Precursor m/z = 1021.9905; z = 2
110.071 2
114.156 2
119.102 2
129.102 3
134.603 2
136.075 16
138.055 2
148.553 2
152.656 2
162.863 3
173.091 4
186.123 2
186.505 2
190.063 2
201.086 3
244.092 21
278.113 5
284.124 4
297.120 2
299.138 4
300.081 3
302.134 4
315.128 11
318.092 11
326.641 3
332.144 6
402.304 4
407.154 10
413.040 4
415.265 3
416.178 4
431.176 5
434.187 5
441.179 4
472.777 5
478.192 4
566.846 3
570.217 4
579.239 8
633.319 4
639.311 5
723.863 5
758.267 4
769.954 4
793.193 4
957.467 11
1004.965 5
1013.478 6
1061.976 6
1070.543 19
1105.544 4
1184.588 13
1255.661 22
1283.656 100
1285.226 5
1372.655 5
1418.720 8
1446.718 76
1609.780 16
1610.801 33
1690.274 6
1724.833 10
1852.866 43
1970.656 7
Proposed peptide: DSDLQLERINVYYNEAT 98%
Mods: none | Chemical formula: C88H135N23O33 | Monoisotopic mass: 2041.9593 Da | Share of listed intensity explained: 73% | Bond coverage: 9 of 16 | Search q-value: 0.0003 | Order taken from the database: D1-D3, Q5-R8, N14-E15, A16-T17
Annotation: 1283.656 is b(11), 1446.718 is b(12), 1852.866 is b(15), 1255.661 is a(11), 244.092 is internal NE, 1070.543 is b(9), 136.075 is imm(Y), 1609.780 is b(13), 1184.588 is b(10), 315.128 is internal NEA, 318.092 is b(3), 957.467 is b(8), 407.154 is internal YNE, 1418.720 is a(12), 579.239 is y(5)-H2O, 1013.478 is precursor-NH3 2+, 431.176 is b(4), 723.863 is b(12) 2+, 434.187 is y(4), 278.113 is internal YN, 302.134 is y(3)-H2O, 478.192 is internal YNEA, 441.179 is internal YYN, 173.091 is y(2)-H2O, 570.217 is internal YYNE, 416.178 is y(4)-H2O, 300.081 is b(3)-H2O, 201.086 is internal EA, 297.120 is internal NEA-H2O

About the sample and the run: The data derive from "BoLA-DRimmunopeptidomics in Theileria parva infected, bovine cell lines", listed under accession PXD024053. Sample species: Bos taurus. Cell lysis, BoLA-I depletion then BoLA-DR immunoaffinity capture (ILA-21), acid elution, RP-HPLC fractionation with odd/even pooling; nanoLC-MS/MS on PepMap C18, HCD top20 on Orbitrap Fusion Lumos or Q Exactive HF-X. Peptides analyzed as is, no protease digest.